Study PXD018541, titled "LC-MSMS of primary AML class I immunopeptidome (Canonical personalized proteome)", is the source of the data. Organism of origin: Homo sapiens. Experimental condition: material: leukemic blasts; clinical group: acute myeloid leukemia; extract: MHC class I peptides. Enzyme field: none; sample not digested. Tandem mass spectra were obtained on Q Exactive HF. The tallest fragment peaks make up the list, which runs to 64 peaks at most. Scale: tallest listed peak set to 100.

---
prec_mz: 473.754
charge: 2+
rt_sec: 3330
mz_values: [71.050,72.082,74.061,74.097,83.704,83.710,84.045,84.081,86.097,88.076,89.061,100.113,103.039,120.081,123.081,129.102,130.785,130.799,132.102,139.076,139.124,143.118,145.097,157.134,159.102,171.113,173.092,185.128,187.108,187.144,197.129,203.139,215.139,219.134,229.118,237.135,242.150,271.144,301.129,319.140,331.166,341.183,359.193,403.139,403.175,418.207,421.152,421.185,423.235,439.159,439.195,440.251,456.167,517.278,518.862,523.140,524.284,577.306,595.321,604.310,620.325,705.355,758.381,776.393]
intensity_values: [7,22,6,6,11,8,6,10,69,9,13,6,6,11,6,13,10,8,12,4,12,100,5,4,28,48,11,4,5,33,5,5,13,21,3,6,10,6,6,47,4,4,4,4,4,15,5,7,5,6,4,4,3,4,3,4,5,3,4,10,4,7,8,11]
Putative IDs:
* GLATSVVHY - almost certain
Modifications: none; Chemical formula: C43H67N11O13; Calculated monoisotopic mass: 945.4920 Da; Share of listed intensity explained: 55%; Bonds covered: 6 of 8; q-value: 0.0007; Organism: Homo sapiens; Precursor neutral mass: 945.493 Da
Peak identities:
319.140	y2
418.207	y3
517.278	y4
604.310	y5
705.355	y6
776.393	y7
171.113	b2
242.150	b3
301.129	y2-H2O
758.381	y7-H2O
143.118	a2
145.097	int(AT-CO)
157.134	int(LA-CO)
173.092	int(AT)
185.128	int(LA)
187.108	int(SV)
237.135	int(VH)
359.193	int(ATSV)
423.235	int(SVVH)
72.082	immonium V
74.061	immonium T
86.097	immonium L/I